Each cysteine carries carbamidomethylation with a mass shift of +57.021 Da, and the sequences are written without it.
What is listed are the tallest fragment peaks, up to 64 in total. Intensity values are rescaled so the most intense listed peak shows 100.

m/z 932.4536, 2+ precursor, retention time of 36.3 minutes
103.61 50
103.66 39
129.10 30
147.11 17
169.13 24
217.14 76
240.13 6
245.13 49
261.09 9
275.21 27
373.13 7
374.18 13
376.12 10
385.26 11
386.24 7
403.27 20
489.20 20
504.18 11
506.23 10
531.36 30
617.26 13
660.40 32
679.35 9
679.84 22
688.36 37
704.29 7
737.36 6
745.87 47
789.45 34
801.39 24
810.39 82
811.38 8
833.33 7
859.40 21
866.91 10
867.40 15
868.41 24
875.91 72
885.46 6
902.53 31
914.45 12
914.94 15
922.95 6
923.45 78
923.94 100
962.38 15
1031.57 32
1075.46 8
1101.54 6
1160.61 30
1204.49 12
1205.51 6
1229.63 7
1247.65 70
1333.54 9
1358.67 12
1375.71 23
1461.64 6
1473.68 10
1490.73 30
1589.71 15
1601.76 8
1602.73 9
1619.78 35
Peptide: IMEN(+0.98)QSEELEEKQKK
Confidence: 99%
Elemental formula: C77H130N20O31S; Theoretical neutral mass: 1862.8932 Da; Precursor error: -0.3 ppm
Fragment assignments:
y1	147.11
y2	275.21
y3	403.27
y4	531.36
y5	660.40
y6	789.45
y7	902.53
y8	1031.57
y9	1160.61
y10	1247.65
y11	1375.71
y11^2	688.36
y12	1490.73
y12^2	745.87
y13	1619.78
y13^2	810.39
y14^2	875.91
b2	245.13
b3	374.18
b4	489.20
b5	617.26
b6	704.29
b7	833.33
b8	962.38
b9	1075.46
b11	1333.54
b12	1461.64
b13	1589.71
b14^2	859.40
y1-H2O	129.10
y3-H2O	385.26
y3-NH3	386.24
y10-H2O	1229.63
y11-NH3	1358.67
y11-H2O^2	679.35
y11-NH3^2	679.84
y12-NH3^2	737.36
y13-H2O	1601.76
y13-H2O^2	801.39
y14-H2O^2	866.91
y14-NH3^2	867.40
a2	217.14
parent-H2O^2	923.45
parent-NH3^2	923.94
internal ME	261.09
internal EN(+0.98)Q	373.13
internal MEN(+0.98)	376.12
internal MEN(+0.98)Q	504.18

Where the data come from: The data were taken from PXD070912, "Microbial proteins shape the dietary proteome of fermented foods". Sample conditions: material: tempeh; extract: SDS lysate, S-Trap tryptic peptides. Protease for the digest: trypsin. Data were collected with HCD fragmentation on Orbitrap Exploris 480.